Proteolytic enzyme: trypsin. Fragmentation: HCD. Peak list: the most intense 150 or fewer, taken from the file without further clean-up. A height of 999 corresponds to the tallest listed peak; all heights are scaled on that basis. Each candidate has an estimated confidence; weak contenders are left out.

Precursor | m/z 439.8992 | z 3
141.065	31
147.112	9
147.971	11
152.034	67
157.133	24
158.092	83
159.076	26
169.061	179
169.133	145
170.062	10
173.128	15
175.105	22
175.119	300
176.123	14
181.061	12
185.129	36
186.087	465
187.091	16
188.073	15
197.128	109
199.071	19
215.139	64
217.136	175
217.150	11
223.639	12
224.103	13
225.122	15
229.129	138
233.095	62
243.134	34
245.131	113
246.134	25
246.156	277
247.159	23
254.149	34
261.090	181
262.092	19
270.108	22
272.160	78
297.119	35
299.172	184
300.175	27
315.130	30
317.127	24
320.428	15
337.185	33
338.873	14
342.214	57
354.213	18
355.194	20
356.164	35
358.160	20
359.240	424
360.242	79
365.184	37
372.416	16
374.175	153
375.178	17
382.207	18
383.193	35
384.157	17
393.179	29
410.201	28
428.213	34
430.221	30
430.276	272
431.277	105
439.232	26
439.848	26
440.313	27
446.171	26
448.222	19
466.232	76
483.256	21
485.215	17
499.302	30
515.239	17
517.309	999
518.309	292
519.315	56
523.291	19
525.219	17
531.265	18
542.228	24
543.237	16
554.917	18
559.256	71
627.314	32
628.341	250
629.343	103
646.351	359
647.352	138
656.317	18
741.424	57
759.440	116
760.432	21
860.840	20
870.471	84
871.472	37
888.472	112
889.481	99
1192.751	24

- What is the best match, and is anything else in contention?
  GQLMEIESALAR
P(correct): 99%

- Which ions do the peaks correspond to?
  int SA-18: 141.065
int AL-28: 157.133
a2: 158.092
int SA: 159.076
b2-17: 169.061
b2-17+i: 170.062
y1: 175.119
y1+i: 176.123
int AL: 185.129
b2: 186.087
b2+i: 187.091
int EI-28: 215.139
int LM-28: 217.136
int EI-18: 225.122
y2-17: 229.129
int ME-28: 233.095
int EI: 243.134
int LM: 245.131
int LM+i: 246.134
y2: 246.156
y2+i: 247.159
int SAL-18: 254.149
int ME: 261.090
int ME+i: 262.092
int SAL: 272.160
b3: 299.172
b3+i: 300.175
y3-17: 342.214
int LME-18: 356.164
y3: 359.240
y3+i: 360.242
int LME: 374.175
int LME+i: 375.178
y4: 430.276
y4+i: 431.277
y5-18: 499.302
y5: 517.309
y5+i: 518.309
y5+2i: 519.315
b5-17: 542.228
b5-17+i: 543.237
b5: 559.256
y6-18: 628.341
y6-18+i: 629.343
y6: 646.351
y6+i: 647.352
y7-18: 741.424
y7: 759.440
y8-18: 870.471
y8-18+i: 871.472
y8: 888.472
y8+i: 889.481